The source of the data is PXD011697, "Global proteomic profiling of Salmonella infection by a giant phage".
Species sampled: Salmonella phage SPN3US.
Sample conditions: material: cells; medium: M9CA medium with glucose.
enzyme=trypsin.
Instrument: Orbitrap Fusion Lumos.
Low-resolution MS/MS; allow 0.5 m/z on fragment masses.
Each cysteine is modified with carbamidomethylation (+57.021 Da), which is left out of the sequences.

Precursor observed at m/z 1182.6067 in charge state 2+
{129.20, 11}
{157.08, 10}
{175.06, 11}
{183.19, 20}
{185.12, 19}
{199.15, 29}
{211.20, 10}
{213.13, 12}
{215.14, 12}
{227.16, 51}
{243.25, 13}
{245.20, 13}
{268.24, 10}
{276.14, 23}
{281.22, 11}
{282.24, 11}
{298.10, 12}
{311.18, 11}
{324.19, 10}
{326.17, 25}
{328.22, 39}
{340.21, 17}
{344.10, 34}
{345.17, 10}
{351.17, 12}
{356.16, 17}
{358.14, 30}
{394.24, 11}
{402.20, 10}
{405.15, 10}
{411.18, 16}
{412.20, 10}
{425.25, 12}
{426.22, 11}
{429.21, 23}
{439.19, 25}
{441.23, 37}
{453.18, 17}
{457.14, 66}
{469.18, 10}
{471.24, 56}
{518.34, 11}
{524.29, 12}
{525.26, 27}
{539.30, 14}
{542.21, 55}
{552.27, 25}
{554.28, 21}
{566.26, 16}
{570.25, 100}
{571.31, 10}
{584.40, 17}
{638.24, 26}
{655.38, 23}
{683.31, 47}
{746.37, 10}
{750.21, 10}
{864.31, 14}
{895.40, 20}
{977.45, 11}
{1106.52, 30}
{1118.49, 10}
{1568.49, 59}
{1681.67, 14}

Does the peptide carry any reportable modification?
None.

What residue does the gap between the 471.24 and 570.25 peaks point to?
Here the gap is 99.01, a match for valine (V) with its residue mass of 99.07.

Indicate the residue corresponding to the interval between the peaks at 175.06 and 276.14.
Observed 101.08, residue mass 101.05, matched to threonine (T).

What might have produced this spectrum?
LLEDVILPSYDELNTMLETR - 0.99

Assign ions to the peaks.
157.08 → y1-H2O
175.06 → y1
199.15 → a2
227.16 → b2
276.14 → y2
328.22 → a3
356.16 → b3
405.15 → y3
453.18 → b4-H2O
471.24 → b4
518.34 → y4
542.21 → a5
552.27 → b5-H2O
570.25 → b5
571.31 → b5 iso1
655.38 → a6
683.31 → b6
750.21 → y6
864.31 → y7
977.45 → y8
1106.52 → y9
1681.67 → y14

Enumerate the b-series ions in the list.
b2, b3, b4, b5 and b6.